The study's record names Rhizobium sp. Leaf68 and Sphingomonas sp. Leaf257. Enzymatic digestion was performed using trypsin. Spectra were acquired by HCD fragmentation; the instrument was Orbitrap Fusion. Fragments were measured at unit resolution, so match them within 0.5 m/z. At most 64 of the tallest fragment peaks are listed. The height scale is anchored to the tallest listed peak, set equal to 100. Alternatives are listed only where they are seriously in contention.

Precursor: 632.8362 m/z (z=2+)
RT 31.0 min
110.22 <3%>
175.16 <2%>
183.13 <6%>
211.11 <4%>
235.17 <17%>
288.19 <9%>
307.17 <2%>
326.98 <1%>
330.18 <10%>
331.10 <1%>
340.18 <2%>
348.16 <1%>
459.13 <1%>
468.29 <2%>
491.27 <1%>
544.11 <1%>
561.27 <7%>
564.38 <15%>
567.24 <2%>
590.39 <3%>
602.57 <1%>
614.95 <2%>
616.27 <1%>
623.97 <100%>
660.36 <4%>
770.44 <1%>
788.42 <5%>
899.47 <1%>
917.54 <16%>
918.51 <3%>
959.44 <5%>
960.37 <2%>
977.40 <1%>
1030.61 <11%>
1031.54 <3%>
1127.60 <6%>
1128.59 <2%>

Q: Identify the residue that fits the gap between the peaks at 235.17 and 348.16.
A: The match is leucine or isoleucine (L/I): gap 112.99, residue mass 113.08.

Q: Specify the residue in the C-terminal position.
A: That is arginine (R).

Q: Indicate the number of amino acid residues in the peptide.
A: Residues: 11.

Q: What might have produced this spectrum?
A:
  HPIEQVGSELR [0.99]

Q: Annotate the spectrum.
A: 175.16 is y1 | 288.19 is y2 | 561.27 is y5 | 660.36 is y6 | 788.42 is y7 | 917.54 is y8 | 1030.61 is y9 | 1127.60 is y10 | 564.38 is y10++ | 235.17 is b2 | 348.16 is b3 | 770.44 is y7-H2O | 899.47 is y8-H2O | 330.18 is b3-H2O | 959.44 is b9-H2O | 623.97 is precursor-H2O++ | 918.51 is y8 M+1 | 1031.54 is y9 M+1 | 1128.59 is y10 M+1

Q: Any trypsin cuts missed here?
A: No, none.